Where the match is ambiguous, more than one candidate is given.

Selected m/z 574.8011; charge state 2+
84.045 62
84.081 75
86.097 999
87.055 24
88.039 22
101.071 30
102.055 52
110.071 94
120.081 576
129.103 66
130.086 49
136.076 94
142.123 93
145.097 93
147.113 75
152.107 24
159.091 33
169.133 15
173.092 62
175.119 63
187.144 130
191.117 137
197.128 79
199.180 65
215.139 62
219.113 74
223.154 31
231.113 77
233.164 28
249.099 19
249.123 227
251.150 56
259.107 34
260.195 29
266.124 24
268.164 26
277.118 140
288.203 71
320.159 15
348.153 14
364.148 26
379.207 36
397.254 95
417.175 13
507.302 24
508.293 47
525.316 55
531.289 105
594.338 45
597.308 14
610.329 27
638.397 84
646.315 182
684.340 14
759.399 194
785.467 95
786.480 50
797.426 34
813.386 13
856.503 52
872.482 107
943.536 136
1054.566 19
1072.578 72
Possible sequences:
* EFLLDNEIR (firm, 99%)
Mods: none; Chemical formula: C51H81N13O17; Error: +0.3 ppm; Matched intensity: 52%; Backbone bonds with an ion: 6 of 8; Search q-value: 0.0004; Protein match: EXOC6 (MEDL_2354, A0A8S3PSR9); Position in protein: 126-134; Observed mass: 1147.588 Da
Explained peaks: 175.119 y1; 288.203 y2; 531.289 y4; 646.315 y5; 759.399 y6; 872.482 y7; 277.118 b2; 259.107 b2-H2O; 102.055 a1; 249.123 a2; 84.045 Imm-E-H2O; 86.097 Imm-L/I; 87.055 Imm-N; 88.039 Imm-D; 120.081 Imm-F

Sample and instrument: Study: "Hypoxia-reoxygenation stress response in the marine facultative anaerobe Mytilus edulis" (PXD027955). This sample is of Mytilus edulis origin. The sample: material: digestive gland mitochondria; extract: phosphoprotein enrichment; treatment: normoxic control. The digestion used trypsin. Instrument used: Q Exactive.